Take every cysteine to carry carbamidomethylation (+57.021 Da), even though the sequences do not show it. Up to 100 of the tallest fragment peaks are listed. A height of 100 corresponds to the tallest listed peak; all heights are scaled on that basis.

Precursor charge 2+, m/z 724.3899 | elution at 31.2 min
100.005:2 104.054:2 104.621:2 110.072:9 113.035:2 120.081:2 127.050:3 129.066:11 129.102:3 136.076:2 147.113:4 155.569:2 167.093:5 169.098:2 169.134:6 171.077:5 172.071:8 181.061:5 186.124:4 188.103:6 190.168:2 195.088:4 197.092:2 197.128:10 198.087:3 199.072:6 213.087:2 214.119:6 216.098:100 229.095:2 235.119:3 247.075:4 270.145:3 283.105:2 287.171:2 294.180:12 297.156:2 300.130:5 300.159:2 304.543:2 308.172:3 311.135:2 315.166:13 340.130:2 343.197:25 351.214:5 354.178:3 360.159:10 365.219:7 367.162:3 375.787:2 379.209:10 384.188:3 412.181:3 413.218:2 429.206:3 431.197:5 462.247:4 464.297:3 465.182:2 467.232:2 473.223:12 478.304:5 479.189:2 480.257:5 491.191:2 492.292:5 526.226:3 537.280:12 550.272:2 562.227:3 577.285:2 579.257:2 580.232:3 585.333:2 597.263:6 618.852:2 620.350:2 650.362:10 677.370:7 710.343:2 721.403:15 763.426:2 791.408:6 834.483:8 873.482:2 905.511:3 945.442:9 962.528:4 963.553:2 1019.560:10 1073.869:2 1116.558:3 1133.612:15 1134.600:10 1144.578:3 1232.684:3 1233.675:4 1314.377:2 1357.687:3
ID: TNVNGGAIALGHPVGA
Match probability: 90%
Modified residues: none
Precursor error: +5.1 ppm
Precursor neutral mass: 1446.765 Da
Residues the ladder does not order: T1-N2, P13-A16
Marked peaks: 110.072 Imm-H; 129.066 y2-H2O; 167.093 GH-CO internal; 169.134 PV-CO internal; 172.071 NG internal; 186.124 NV-CO internal; 188.103 a2; 195.088 GH internal; 197.128 PV internal; 198.087 b2-H2O; 199.072 b2-NH3; 214.119 NV internal; 216.098 b2; 229.095 NGG internal; 235.119 HP internal; 287.171 a3; 297.156 b3-H2O; 300.130 NGGA internal; 308.172 LGH internal; 315.166 b3; 343.197 y4; 379.209 ALGH internal; 412.181 b4-NH3; 429.206 b4; 480.257 y5; 526.226 b6-NH3; 537.280 y6; 597.263 b7-NH3; 650.362 y7; 710.343 b8-NH3; 721.403 y8; 834.483 y9; 905.511 y10; 962.528 y11; 1019.560 y12; 1116.558 y13-NH3; 1133.612 y13; 1232.684 y14

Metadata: The peptides result from digestion with trypsin. Spectra were acquired by HCD fragmentation; the instrument was Q Exactive HF.